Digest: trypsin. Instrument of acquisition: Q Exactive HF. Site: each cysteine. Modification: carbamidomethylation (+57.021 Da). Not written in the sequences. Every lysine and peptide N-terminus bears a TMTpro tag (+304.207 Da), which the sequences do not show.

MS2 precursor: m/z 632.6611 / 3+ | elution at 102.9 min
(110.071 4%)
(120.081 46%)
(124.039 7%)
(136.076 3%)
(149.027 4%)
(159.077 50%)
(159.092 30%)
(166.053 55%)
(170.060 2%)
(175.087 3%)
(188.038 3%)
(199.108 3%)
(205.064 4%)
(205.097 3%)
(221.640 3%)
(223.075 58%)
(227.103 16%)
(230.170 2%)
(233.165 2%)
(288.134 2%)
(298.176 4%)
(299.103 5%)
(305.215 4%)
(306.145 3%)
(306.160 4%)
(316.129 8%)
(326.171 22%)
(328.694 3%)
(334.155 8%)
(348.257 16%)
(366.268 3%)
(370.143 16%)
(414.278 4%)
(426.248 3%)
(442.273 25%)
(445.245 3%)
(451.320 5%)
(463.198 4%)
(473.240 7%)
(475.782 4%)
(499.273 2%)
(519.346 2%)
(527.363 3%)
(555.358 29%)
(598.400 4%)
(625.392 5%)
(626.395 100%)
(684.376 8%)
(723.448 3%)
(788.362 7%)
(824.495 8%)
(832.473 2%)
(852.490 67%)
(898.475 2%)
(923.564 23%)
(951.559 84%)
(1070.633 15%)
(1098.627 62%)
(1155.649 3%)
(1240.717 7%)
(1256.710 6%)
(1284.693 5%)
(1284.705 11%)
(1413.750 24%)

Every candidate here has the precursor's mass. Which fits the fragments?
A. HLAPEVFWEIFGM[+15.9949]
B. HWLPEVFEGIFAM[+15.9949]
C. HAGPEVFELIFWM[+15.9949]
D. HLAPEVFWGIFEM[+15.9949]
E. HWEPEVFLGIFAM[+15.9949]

A, sequence HLAPEVFWEIFGM[+15.9949].

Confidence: confident, 99%
Fragment annotation:
m/z 110.071: H immonium
m/z 120.081: F immonium
m/z 159.077: y_2-CH4SO
m/z 159.092: W immonium
m/z 166.053: y_1
m/z 199.108: internal PE-CO
m/z 205.064: y_2-H2O
m/z 205.097: internal FG
m/z 221.640: b_1^2
m/z 223.075: y_2
m/z 227.103: internal PE
m/z 288.134: internal WE-CO
m/z 305.215: whole tag
m/z 306.145: y_3-CH4SO
m/z 306.160: internal FW-CO
m/z 316.129: internal WE
m/z 326.171: internal PEV
m/z 334.155: internal FW
m/z 370.143: y_3
m/z 414.278: a_1
m/z 442.273: b_1
m/z 463.198: internal FWE
m/z 473.240: internal PEVF
m/z 527.363: a_2
m/z 555.358: b_2
m/z 598.400: a_3
m/z 626.395: b_3
m/z 723.448: b_4
m/z 788.362: internal PEVFWE
m/z 824.495: a_5
m/z 852.490: b_5
m/z 923.564: a_6
m/z 951.559: b_6
m/z 1070.633: a_7
m/z 1098.627: b_7
m/z 1256.710: a_8
m/z 1284.705: b_8
m/z 1413.750: b_9